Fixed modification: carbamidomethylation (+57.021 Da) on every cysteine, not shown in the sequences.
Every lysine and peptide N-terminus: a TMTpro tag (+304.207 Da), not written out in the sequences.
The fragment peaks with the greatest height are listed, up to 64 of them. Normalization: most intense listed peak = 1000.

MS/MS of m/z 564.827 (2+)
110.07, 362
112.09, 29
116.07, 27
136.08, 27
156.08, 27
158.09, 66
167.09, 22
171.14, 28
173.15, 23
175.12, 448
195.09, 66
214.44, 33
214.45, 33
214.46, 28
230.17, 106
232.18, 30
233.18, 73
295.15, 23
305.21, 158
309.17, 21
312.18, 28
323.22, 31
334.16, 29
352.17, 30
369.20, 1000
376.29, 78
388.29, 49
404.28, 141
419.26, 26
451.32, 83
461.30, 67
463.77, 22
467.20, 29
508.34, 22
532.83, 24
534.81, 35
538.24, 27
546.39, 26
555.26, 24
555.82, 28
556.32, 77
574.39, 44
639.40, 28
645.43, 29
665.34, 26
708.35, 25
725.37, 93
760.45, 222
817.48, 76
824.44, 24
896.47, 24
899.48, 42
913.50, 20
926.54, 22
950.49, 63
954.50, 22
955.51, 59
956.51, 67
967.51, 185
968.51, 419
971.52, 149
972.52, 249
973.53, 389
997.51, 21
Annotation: 175.12 (y1), 312.18 (y2), 369.20 (y3), 555.26 (y5), 725.37 (y7), 404.28 (b1), 461.30 (b2), 574.39 (b3), 645.43 (b4), 760.45 (b5), 817.48 (b6), 158.09 (y1-NH3), 295.15 (y2-NH3), 352.17 (y3-NH3), 467.20 (y4-NH3), 538.24 (y5-NH3), 708.35 (y7-NH3), 376.29 (a1), 546.39 (a3), 555.82 (prec-H2O++), 556.32 (prec-NH3++), 167.09 (int. GH-CO), 195.09 (int. GH), 110.07 (imm(H)), 112.09 (imm(R-NH3)), 305.21 (intact tag)
What it could be:
1) VGIADGHR | 0.99
Mods: only the fixed ones; Formula: C42[13C]7H82N14[15N]2O14; Explained intensity: 55%; Cleavages seen: 7 of 7; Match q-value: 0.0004; Protein's organism: Homo sapiens; Order taken from the database: none

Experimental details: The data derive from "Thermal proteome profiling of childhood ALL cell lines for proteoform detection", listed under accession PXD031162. The biological material was derived from Homo sapiens. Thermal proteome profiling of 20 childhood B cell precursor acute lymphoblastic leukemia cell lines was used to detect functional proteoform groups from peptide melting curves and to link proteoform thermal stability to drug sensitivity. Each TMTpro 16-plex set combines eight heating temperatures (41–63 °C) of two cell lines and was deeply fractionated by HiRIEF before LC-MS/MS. Conditions of this sample: material: cells; health: childhood B cell precursor acute lymphoblastic leukemia; extract: soluble protein after heat treatment; fraction: 55. Enzymatic digestion was performed using trypsin. How were the spectra acquired? On Q Exactive HF, using HCD.